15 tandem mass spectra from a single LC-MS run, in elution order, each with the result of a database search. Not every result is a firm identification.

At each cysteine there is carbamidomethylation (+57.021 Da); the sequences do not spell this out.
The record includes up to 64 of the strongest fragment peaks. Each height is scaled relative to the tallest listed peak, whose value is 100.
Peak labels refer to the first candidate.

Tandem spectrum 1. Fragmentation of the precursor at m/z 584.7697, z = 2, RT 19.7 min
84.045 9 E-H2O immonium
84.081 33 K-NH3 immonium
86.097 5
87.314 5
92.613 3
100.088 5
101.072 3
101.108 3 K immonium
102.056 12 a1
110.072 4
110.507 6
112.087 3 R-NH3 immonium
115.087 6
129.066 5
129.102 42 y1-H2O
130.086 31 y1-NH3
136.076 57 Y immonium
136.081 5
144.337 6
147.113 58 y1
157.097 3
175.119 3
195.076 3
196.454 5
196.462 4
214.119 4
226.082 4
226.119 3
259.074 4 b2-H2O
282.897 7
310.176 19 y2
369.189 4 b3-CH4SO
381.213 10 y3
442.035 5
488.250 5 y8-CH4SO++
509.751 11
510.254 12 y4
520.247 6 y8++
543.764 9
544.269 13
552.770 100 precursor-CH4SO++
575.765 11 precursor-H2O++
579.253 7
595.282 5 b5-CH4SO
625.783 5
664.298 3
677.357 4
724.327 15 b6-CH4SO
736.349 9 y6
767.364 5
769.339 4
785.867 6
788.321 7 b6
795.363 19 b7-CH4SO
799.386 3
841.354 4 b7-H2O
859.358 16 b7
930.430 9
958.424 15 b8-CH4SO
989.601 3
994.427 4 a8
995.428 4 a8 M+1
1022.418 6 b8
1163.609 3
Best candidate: EM[Oxidation]RPEEAYK
Conf.: 0.99
Alternative assignments: n/a

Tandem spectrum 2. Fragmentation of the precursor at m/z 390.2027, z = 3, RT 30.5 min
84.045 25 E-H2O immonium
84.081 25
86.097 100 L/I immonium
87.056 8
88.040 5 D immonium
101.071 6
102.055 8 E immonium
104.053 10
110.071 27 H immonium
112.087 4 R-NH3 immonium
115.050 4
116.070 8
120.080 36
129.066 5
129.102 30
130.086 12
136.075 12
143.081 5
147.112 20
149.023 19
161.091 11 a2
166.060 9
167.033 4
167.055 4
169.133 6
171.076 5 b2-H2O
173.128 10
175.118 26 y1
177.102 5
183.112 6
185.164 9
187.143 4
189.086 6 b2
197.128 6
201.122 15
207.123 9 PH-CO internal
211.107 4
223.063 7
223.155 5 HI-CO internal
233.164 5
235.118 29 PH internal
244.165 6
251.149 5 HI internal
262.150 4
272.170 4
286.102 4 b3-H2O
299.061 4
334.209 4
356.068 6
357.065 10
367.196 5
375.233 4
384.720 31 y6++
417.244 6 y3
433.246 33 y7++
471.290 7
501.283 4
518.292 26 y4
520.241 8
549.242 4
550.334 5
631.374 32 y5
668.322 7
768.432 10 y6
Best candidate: TSDPHITLER
Conf.: 0.99
Alternative assignments: n/a

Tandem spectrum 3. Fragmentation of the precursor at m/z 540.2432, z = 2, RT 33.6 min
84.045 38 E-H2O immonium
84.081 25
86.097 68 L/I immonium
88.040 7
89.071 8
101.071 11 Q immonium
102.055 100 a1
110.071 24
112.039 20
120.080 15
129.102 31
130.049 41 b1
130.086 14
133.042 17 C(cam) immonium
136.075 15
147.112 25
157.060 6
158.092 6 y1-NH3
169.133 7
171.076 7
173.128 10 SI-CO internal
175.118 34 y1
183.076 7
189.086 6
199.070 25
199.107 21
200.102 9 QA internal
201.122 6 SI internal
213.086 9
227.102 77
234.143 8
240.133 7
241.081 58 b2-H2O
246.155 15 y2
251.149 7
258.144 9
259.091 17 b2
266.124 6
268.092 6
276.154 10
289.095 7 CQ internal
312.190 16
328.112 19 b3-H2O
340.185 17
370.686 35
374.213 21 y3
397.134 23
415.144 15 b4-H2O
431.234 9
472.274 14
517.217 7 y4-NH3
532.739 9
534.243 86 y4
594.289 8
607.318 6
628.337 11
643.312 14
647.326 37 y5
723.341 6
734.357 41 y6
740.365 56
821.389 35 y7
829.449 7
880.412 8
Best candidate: [Acetyl]-SESSICQAR
Conf.: 0.99
Alternative assignments: n/a

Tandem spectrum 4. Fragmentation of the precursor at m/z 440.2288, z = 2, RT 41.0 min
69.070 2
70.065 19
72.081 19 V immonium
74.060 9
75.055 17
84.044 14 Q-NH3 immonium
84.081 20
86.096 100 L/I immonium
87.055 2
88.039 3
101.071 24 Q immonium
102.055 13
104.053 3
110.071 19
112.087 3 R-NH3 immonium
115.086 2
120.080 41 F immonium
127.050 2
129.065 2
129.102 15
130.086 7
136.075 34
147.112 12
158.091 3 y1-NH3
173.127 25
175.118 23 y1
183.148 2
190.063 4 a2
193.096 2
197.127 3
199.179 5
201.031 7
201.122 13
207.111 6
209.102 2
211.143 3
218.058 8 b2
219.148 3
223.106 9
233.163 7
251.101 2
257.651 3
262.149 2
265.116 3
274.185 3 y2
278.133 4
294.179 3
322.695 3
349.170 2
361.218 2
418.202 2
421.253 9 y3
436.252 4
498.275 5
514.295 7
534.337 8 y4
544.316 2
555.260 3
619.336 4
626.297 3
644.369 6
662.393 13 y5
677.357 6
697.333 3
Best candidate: GCQIFVR
Conf.: 0.99
Alternative assignments: n/a

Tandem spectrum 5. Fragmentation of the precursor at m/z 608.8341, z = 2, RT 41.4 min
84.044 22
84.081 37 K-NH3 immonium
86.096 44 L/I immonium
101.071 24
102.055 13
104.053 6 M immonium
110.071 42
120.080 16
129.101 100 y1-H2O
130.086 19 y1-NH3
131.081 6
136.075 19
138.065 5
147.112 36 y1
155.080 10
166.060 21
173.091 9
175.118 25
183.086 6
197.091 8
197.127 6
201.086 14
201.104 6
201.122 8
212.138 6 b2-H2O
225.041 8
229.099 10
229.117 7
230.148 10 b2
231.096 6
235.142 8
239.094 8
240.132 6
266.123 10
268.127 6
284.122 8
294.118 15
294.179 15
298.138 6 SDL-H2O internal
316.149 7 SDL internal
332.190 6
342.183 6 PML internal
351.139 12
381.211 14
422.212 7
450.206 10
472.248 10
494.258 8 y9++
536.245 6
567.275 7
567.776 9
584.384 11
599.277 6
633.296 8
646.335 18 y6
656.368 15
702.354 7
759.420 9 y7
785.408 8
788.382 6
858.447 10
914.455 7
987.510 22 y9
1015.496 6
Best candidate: TKPMLPSDLSK
Conf.: 0.90
Alternative assignments: n/a
Probable co-eluting peptide: AETEEGPDVLR/2 at m/z 608.30, with y1 at 175.118; b2 at 201.086; y6 at 656.368; y7 at 785.408; y8 at 914.455; y9 at 1015.496

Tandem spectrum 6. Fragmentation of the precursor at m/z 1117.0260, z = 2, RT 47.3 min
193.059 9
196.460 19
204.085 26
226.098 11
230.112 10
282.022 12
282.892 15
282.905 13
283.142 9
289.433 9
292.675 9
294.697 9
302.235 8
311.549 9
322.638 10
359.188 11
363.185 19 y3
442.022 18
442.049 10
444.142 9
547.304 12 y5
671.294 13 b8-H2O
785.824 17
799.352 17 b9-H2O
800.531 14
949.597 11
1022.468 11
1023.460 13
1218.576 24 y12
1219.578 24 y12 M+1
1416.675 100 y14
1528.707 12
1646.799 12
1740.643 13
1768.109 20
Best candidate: AAAESSATQPTPVSGDSEALSEK
Conf.: 0.60
Alternative assignments: n/a

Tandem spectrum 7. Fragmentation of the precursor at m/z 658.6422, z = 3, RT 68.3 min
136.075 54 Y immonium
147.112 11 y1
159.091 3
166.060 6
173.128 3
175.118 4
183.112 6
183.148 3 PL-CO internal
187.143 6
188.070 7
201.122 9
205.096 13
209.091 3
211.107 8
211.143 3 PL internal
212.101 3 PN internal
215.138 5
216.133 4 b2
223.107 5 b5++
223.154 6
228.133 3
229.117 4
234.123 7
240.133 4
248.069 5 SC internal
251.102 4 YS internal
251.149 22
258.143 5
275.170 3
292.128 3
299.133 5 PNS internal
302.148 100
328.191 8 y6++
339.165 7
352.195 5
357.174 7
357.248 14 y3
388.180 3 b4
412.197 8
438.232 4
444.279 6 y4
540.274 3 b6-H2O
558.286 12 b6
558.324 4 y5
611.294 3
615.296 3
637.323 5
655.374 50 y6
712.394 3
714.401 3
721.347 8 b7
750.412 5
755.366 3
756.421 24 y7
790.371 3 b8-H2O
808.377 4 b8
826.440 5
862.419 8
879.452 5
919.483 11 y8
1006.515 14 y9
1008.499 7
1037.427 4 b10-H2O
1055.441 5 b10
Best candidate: SKGDGLYSCSYTPNSPLK
Conf.: 0.90
Alternative assignments: n/a

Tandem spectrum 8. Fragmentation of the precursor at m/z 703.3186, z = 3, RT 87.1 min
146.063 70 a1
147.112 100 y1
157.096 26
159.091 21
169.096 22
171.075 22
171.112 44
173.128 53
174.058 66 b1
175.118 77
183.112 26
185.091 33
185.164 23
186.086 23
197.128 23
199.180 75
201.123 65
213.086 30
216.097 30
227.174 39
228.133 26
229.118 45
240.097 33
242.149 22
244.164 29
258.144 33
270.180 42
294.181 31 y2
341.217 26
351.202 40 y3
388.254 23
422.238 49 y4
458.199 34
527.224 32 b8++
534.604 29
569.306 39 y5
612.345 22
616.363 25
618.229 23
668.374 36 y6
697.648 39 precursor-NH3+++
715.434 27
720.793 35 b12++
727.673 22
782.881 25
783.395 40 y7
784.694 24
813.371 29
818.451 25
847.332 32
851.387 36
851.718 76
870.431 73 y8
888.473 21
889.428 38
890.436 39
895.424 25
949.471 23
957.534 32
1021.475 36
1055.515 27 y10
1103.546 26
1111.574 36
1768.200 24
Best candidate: [Acetyl]-MEQNHKQDGQSDVFAGFK
Conf.: 0.99
Alternative assignments: n/a

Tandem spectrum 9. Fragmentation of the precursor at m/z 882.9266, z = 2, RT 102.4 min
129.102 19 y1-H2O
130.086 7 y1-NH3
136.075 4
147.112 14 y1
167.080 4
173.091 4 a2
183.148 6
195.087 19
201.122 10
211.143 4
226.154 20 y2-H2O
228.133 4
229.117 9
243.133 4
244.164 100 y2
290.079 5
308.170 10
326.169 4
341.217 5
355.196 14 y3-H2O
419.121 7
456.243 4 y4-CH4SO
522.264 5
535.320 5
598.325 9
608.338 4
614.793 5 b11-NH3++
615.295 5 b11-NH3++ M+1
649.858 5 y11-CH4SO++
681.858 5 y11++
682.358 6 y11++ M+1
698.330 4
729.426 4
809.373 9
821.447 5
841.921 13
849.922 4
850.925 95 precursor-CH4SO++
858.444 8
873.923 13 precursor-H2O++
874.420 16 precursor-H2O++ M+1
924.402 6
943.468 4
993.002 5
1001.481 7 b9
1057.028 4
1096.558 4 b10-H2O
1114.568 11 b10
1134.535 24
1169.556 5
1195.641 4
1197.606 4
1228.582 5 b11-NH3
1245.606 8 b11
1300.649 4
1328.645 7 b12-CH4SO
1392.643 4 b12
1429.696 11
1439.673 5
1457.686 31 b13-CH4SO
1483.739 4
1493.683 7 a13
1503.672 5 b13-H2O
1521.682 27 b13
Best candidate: EASDLLRSELMM[Oxidation]EPK
Conf.: 0.95
Alternative assignments: n/a

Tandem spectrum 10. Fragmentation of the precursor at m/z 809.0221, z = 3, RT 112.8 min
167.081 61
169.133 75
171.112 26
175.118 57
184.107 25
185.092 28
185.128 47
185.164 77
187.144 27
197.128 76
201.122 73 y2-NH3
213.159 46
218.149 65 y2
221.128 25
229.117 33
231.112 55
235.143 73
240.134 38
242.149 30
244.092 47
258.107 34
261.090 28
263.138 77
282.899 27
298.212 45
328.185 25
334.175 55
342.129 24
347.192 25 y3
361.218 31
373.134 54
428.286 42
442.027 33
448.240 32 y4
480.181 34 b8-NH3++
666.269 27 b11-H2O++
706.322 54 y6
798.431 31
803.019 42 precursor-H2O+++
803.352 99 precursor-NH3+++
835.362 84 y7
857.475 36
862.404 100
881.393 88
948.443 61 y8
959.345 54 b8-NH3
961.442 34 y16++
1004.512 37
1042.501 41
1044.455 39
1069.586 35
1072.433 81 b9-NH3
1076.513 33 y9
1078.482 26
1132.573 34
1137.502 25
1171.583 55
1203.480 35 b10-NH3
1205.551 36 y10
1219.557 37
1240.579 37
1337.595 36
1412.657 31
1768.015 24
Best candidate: QMEDDRNSLMEQLEEETEAK
Conf.: 0.90
Alternative assignments: n/a

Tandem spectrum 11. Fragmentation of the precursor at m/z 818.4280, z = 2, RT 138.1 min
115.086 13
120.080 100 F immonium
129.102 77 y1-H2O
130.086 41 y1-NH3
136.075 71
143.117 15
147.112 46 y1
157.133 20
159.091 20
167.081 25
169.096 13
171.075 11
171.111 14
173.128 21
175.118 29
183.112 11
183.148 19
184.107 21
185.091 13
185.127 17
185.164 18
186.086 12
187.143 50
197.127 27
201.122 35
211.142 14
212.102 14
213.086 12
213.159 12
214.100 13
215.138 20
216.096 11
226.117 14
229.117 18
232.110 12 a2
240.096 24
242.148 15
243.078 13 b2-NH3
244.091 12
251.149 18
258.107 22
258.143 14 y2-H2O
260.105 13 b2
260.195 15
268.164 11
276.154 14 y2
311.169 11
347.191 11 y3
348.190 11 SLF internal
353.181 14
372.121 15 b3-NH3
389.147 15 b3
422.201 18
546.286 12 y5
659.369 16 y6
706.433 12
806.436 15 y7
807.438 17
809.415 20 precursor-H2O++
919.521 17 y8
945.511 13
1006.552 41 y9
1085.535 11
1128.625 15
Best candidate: QMEQISLFLQAAEK
Conf.: 0.99
Alternative assignments: n/a

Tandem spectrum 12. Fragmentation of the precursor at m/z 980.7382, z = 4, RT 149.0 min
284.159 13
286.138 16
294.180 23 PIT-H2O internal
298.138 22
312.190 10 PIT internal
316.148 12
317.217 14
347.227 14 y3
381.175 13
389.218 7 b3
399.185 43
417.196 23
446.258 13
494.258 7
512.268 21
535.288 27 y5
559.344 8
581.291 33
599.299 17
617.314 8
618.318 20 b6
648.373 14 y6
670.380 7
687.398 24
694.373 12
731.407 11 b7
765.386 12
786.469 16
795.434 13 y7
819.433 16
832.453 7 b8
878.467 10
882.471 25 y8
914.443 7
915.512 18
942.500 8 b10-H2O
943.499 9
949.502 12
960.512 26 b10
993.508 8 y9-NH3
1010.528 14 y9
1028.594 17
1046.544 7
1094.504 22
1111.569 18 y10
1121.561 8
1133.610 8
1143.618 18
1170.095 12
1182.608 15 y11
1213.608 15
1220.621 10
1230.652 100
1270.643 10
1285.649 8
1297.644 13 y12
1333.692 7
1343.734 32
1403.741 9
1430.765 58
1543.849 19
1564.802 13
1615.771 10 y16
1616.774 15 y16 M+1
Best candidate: FIQTGAITGAPITILGQEQDSYGGGFDATQSFIGMISK
Conf.: 0.90
Alternative assignments: n/a

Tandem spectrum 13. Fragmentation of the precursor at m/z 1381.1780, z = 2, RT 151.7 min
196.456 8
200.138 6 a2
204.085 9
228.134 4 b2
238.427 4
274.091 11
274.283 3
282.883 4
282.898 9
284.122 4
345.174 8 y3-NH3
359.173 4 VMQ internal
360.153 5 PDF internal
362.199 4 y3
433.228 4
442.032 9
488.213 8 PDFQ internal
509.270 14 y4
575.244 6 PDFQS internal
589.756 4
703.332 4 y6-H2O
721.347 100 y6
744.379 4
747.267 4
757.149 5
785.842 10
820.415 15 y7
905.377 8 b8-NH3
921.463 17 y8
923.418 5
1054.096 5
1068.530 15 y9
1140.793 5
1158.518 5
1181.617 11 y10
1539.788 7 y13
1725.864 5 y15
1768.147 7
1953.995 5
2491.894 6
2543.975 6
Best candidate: NLGNSCYLNSVMQVLFTVPDFQSK
Conf.: 0.90
Alternative assignments: n/a

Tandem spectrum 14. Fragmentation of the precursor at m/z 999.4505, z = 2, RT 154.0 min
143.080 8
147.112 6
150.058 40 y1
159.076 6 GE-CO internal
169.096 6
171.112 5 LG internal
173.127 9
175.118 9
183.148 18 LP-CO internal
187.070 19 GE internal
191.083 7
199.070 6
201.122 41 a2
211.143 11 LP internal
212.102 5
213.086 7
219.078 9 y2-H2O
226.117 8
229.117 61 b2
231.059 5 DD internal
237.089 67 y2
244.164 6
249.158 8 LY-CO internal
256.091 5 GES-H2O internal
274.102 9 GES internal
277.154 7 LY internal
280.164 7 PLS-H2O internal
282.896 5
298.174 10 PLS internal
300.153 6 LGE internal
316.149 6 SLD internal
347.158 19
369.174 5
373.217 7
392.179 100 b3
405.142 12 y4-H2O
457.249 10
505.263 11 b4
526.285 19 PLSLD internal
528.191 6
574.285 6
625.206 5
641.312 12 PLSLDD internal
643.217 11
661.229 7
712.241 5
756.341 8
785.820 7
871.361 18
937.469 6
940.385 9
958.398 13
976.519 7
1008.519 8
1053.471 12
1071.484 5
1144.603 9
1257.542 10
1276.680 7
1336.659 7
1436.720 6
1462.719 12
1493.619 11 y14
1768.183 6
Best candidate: DLYLPLSLDDDDSLGESM
Conf.: 0.90
Alternative assignments: n/a

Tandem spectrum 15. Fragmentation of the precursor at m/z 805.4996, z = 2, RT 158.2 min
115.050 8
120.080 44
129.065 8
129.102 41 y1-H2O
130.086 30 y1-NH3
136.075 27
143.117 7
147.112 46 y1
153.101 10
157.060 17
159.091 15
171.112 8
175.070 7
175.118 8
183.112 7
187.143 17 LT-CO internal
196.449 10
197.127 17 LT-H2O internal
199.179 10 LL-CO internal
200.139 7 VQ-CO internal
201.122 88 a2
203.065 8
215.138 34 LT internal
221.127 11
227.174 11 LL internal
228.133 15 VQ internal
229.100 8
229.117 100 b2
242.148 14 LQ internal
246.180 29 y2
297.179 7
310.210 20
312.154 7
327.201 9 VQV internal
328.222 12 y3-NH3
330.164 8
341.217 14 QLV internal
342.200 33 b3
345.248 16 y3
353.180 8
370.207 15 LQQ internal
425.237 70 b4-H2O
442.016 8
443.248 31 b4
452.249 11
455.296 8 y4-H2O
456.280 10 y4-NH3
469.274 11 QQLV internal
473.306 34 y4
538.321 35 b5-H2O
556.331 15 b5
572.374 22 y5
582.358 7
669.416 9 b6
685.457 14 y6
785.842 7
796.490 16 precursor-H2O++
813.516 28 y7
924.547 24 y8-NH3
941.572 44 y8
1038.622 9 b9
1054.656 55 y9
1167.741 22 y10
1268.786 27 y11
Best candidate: DLLTLLQQLVQVVK
Conf.: 0.99
Alternative assignments: n/a

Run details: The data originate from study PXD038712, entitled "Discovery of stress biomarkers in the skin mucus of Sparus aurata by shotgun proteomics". Taxon: Sparus aurata. The sample: material: skin mucus; treatment: hypoxia. Protease: trypsin. Spectrometer: Q Exactive.